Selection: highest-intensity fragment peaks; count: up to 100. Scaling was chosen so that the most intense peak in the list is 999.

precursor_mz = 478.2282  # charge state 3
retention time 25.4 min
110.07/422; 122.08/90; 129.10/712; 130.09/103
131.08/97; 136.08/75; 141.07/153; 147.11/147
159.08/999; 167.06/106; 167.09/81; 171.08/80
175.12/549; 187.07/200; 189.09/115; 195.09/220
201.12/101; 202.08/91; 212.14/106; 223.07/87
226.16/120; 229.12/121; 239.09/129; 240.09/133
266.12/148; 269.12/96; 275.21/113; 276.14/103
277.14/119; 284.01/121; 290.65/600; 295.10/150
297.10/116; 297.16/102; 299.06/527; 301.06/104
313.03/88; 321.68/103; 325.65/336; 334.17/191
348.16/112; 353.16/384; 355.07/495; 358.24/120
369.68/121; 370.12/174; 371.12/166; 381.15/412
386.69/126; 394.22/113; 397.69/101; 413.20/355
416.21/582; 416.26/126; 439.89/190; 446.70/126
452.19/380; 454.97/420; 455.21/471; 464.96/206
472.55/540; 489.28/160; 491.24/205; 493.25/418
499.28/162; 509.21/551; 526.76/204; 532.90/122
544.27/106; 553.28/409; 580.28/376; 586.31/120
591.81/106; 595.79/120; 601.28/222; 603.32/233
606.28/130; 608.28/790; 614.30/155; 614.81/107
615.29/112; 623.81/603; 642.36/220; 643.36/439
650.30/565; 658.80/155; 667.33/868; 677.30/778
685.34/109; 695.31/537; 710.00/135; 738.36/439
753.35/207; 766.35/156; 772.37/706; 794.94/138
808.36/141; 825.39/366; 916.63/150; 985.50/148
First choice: DAGHAGVSANMM[+15.9949]KK (medium, 80%) / DAGHAGVSANM[+15.9949]MKK (very low, 20%)
Localization is not certain.
Protein: Spindlin-1 (SPIN1, Q9Y657)
Position in protein: 16-29
Taxon: Homo sapiens
Observed mass: 1431.663 Da
Peak identities (top candidate):
Imm-H: 110.07
y1-H2O: 129.10
y1-NH3: 130.09
y1: 147.11
a2: 159.08
int GH-CO: 167.09
b2: 187.07
int GH: 195.09
int AGH: 266.12
y2: 275.21
int M[+15.9949]K: 276.14
y4²⁺: 277.14
y5-NH3²⁺: 325.65
y5²⁺: 334.17
b8²⁺: 348.16
a4: 353.16
y3-CH4SO: 358.24
y6²⁺: 369.68
b4: 381.15
y7²⁺: 413.20
y12³⁺: 416.21
y13³⁺: 439.89
b5: 452.19
prec-NH3³⁺: 472.55
y4-CH4SO: 489.28
y9²⁺: 491.24
b6: 509.21
y10²⁺: 526.76
y4: 553.28
a7: 580.28
y12-CH4SO²⁺: 591.81
y5-CH4SO: 603.32
b7: 608.28
y12-NH3²⁺: 615.29
y12²⁺: 623.81
y5-NH3: 650.30
y5: 667.33
b8-H2O: 677.30
b8: 695.31
y6: 738.36
b9: 766.35
y7-NH3: 808.36
y7: 825.39

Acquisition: The sample comes from Homo sapiens. Peptides were fragmented with HCD.